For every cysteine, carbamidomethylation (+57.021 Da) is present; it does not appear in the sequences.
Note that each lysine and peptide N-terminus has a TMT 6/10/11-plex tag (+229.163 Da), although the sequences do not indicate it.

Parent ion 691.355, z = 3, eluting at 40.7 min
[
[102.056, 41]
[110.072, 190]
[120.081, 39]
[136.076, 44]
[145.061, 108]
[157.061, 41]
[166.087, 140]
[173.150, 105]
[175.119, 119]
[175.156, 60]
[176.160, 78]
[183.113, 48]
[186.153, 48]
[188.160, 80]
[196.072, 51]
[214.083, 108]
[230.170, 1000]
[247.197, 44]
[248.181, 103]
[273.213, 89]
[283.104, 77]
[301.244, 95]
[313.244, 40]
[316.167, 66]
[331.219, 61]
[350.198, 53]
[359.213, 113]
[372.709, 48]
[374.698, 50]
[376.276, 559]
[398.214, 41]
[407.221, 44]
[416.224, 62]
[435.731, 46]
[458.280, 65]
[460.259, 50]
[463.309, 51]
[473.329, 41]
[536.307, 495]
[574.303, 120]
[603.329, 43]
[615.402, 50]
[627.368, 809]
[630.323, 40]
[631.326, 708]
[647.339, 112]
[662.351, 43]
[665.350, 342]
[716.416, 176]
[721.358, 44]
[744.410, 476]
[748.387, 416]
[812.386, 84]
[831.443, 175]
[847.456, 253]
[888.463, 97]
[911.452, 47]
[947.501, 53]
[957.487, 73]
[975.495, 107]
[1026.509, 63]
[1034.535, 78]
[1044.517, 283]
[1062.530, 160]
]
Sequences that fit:
  ETNGLSGSSVVM[Oxidation]ECK - 99%
Modified residues: oxidation on M12; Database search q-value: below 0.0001; Protein: Titin (Ttn, A2ASS6); Protein positions: 8578-8592; Precursor neutral mass: 2071.043 Da; Order taken from the database: none
Identified fragments: y1 = 376.276; y2 = 536.307; y3 = 665.350; y4 = 812.386; y5 = 911.452; b1 = 359.213; b2 = 460.259; b3 = 574.303; b4 = 631.326; b5 = 744.410; b6 = 831.443; b7 = 888.463; b8 = 975.495; b9 = 1062.530; y3-18 = 647.339; y4-64 = 748.387; y5-64 = 847.456; b8-18 = 957.487; b9-18 = 1044.517; a1 = 331.219; a4 = 603.329; a5 = 716.416; a8 = 947.501; a9 = 1034.535; internal SG = 145.061; immonium E = 102.056; whole tag = 230.170

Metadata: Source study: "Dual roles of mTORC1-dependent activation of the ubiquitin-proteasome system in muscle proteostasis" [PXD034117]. The sample under study is from Mus musculus. Recorded for this sample: material: skeletal muscle. Digestion enzyme: trypsin. The mass spectrometer was Q Exactive HF.